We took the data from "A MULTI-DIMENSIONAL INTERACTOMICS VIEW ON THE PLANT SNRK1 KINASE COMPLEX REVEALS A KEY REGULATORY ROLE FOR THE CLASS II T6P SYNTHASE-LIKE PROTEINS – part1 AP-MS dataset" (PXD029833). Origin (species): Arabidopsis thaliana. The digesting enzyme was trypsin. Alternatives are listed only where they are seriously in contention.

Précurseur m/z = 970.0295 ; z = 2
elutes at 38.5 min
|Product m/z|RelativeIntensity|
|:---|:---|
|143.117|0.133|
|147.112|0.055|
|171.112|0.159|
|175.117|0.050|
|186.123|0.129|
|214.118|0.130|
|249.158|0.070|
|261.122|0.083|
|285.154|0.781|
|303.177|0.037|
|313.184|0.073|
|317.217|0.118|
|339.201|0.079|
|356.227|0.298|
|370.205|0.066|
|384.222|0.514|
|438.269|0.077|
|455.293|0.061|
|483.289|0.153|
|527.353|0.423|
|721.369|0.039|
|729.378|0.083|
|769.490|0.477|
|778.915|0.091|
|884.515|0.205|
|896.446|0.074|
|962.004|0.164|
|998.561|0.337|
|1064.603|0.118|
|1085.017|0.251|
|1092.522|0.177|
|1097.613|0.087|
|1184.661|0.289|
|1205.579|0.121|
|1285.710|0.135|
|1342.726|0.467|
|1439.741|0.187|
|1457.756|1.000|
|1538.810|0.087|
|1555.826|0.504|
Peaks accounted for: [(147.112, "y1"), (317.217, "y3"), (527.353, "y5"), (769.490, "y8"), (884.515, "y9"), (998.561, "y10"), (1097.613, "y11"), (1184.661, "y12"), (1285.710, "y13"), (1342.726, "y14"), (1555.826, "y16"), (171.112, "b2"), (285.154, "b3"), (384.222, "b4"), (483.289, "b5"), (1439.741, "y15-NH3"), (1538.810, "y16-NH3"), (143.117, "a2"), (356.227, "a4"), (455.293, "a5"), (186.123, "int. GK"), (214.118, "int. NV"), (313.184, "int. NVV"), (370.205, "int. VVNG")]
Candidate: GINVVNGTSVNN(+0.98)GGKPLGIK, confident
Molecular formula: C83H143N25O28; Monoisotopic mass: 1938.0534 Da; Share of listed intensity explained: 70%; Cleavages seen: 14 of 19